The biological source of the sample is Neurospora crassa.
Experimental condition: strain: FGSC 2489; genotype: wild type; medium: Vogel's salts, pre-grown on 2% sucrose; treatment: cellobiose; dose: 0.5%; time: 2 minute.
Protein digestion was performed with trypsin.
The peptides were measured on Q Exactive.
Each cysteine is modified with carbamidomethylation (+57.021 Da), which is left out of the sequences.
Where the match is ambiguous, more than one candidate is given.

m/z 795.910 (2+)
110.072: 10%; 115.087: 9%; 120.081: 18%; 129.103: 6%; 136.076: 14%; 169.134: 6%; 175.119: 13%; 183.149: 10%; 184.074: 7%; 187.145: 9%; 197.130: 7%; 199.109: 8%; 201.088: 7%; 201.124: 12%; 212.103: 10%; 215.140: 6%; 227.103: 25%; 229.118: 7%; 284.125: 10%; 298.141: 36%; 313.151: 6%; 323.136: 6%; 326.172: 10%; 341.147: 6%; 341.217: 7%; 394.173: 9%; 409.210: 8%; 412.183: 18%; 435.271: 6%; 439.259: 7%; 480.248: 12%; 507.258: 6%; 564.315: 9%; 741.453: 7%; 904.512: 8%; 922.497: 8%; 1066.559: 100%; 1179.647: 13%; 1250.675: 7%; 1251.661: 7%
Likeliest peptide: GGPEALPIYEELFR
Confidence: near certain, 99%
Other possibilities: nothing close
PTMs: none
Chemical formula: C74H111N17O22
Source protein: Eukaryotic translation initiation factor 3 subunit L (NCU06279, Q7SB62)
Location: 326-339
Ions assigned:
120.08 immonium F
136.08 immonium Y
175.12 y(1)+
199.11 internal-PE-CO
201.09 internal-EA
212.10 b(3)+
227.10 internal-PE
284.13 internal-GPE
298.14 internal-PEA
313.15 a(4)+
323.14 b(4)-H2O+
341.15 b(4)+
394.17 b(5)-H2O+
412.18 b(5)+
435.27 y(3)+
507.26 b(6)-H2O+
564.32 y(4)+
1066.56 y(8)+
1179.65 y(9)+
1250.68 y(10)+